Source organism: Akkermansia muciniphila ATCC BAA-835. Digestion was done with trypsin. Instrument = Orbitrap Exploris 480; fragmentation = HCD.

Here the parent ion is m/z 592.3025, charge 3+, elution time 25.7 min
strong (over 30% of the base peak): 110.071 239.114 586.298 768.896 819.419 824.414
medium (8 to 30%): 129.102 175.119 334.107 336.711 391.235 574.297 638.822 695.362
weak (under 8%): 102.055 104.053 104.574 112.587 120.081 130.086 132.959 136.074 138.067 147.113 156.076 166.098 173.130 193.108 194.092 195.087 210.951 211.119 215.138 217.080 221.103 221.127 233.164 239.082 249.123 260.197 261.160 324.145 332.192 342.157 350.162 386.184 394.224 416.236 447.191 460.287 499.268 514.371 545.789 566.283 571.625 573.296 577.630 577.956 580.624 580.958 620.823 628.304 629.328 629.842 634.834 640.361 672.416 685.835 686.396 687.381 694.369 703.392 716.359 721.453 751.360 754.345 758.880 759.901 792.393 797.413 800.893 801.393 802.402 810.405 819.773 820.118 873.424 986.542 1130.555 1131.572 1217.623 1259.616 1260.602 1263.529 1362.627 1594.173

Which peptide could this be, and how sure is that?
  HTFIEGSICDRELVR (firm)

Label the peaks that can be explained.
102.055 imm(E); 110.071 imm(H); 120.081 imm(F); 175.119 y1; 211.119 a2; 221.103 b2-18; 221.127 TF-28 internal; 233.164 FI-28 internal; 239.114 b2; 249.123 TF internal; 261.160 FI internal; 336.711 y5^2; 386.184 b3; 394.224 y6^2; 499.268 b4; 545.789 y9^2; 574.297 y10^2; 586.298 precursor-18^3; 628.304 b5; 638.822 y11^2; 672.416 y5; 695.362 y12^2; 751.360 b13^2; 754.345 b7-18; 768.896 y13^2; 800.893 b14^2; 801.393 b14^2 M+1; 810.405 y14-18^2; 819.419 y14^2; 873.424 y7-17; 1130.555 y10-17; 1259.616 y11-17

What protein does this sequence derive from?
NAD-dependent epimerase/dehydratase (Amuc_0029, B2UL87), residues 46 to 60.

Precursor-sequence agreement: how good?
Calculation gives m/z 592.3017, hence an error of +1.4 ppm.